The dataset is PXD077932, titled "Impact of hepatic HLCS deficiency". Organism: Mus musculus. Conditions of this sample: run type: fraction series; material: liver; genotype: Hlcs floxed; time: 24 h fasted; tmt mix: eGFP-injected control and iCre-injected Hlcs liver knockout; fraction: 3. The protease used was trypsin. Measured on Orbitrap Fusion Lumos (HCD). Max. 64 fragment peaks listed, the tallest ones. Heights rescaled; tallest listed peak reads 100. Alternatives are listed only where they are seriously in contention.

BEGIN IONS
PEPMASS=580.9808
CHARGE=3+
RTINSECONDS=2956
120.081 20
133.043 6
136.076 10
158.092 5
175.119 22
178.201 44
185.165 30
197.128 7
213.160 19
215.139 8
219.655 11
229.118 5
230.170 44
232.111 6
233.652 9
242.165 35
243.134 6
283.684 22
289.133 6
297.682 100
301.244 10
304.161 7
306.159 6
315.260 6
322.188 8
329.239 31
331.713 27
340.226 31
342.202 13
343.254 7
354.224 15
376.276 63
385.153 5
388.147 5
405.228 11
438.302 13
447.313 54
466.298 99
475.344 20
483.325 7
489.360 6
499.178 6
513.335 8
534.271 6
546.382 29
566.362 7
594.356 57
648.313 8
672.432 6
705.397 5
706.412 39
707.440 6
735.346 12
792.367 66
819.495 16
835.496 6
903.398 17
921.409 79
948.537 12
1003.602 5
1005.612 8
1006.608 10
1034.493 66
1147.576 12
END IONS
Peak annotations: b3 2+ at 297.68; b2 at 466.30; y8 at 921.41; y7 at 792.37; y9 at 1034.49; b3 at 594.36; cleaved tag at 230.17; b1 at 329.24; y1 at 175.12; y8-H2O at 903.40; b4 2+ at 354.22; a2 at 438.30; y6 at 735.35; y10 at 1147.58; y3 at 405.23; a1 at 301.24; b2 2+ at 233.65; internal-LE-CO at 215.14; y5 at 648.31; a3 at 566.36; y2-NH3 at 289.13; b4 at 707.44; internal-LE at 243.13; y2 at 306.16; y4 at 534.27; internal-EV at 229.12; internal-EGSN at 388.15; y1-NH3 at 158.09
Proposed peptide: [TMT6plex]-VHQILEGSNEVMR, probability 0.99
Modified residues: a TMT 6/10/11-plex tag on the N-terminus
Theoretical neutral mass: 1739.9191 Da
Matched intensity: 54%
Backbone bonds with an ion: 12 of 12
Neutral mass: 1739.921 Da